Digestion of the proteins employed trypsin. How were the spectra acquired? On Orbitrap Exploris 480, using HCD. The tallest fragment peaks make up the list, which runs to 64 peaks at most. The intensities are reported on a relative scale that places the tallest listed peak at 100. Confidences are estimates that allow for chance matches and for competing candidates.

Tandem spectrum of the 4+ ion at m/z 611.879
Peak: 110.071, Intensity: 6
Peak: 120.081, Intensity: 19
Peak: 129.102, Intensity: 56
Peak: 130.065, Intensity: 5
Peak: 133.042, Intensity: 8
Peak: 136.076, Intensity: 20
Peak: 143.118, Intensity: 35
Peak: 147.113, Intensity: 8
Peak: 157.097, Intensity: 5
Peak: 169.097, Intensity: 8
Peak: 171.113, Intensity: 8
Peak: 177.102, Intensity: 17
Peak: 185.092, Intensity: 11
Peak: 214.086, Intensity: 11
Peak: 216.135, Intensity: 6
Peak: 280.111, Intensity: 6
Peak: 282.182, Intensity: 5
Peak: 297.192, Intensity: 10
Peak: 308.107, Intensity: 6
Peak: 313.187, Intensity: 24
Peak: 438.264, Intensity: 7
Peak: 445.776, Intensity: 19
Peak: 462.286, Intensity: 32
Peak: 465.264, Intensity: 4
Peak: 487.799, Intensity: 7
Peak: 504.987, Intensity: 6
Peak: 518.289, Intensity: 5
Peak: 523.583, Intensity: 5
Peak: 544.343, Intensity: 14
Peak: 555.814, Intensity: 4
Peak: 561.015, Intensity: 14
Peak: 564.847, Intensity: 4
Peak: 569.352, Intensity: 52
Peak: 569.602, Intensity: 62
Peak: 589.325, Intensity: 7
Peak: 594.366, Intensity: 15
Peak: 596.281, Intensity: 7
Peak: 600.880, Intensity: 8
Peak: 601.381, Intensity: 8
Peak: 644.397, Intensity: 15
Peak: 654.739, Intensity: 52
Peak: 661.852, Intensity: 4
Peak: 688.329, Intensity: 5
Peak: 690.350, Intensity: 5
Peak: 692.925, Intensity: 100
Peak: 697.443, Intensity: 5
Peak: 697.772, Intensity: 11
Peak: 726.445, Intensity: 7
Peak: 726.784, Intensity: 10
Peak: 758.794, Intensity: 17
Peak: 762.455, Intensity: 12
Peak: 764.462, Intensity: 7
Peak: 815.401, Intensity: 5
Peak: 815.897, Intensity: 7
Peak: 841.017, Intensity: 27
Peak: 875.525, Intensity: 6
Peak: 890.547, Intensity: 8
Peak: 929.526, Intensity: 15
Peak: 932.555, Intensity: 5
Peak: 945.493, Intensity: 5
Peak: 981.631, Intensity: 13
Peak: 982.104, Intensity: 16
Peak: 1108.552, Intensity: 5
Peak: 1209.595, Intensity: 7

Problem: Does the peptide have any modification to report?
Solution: No, none to report.

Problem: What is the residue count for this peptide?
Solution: Its length is 24 residues.

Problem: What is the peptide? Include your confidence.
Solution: GLPSKPALPAKPSLLVPVGPRPPR
How sure: almost certain, 99%
Also possible: -

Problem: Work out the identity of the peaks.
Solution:
692.925 → y13^2+
569.602 → y22^4+ M+1
129.102 → internal VG-CO
569.352 → y22^4+
654.739 → y19^3+
143.118 → a2
462.286 → y13^3+
841.017 → y16^2+
313.187 → internal PSK
758.794 → y22^3+
644.397 → y12^2+
594.366 → internal PSKPAL
544.343 → y10^2+
561.015 → y16^3+
185.092 → internal PS
697.772 → y20^3+ M+1
726.784 → y21^3+ M+1
297.192 → internal KPA
169.097 → internal PA
171.113 → b2
601.381 → y11^2+ M+1
600.880 → y11^2+
764.462 → b8
438.264 → y8^2+
726.445 → y21^3+
487.799 → y9^2+
216.135 → internal SK
504.987 → y14^3+
875.525 → y8
932.555 → b10
697.443 → y20^3+
282.182 → internal PAL
157.097 → internal VG